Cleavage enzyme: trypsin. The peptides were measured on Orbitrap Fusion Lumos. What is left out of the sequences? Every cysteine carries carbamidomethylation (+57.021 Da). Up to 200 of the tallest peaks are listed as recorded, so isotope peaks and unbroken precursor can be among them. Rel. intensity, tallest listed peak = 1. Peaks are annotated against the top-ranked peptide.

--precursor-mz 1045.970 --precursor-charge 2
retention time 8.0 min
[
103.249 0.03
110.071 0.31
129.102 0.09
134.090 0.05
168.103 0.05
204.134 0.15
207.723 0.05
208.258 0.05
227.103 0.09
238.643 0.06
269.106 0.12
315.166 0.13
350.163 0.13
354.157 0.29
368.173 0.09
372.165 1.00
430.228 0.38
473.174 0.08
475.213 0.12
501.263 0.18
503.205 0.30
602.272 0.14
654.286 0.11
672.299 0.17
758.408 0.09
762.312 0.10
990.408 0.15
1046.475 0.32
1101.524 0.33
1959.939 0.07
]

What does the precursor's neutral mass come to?
It comes to 2089.925 Da, via (m/z − 1.00728) × 2.

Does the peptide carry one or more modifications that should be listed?
None to report.

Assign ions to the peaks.
y2 204.134 | y4 430.228 | y5 501.263 | y7 758.408 | y10 1101.524 | b3 372.165 | b4 503.205 | b5 602.272 | b6 762.312 | b8 990.408 | y1-H2O 129.102 | y3-H2O 315.166 | b3-H2O 354.157 | a4 475.213 | internal-PE 227.103 | internal-HM 269.106 | internal-HMV 368.173 | internal-PDMEKA 672.299 | Imm-H 110.071

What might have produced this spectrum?
AYHMVCLDPDMEKAPEGK
Estimated probability: 99%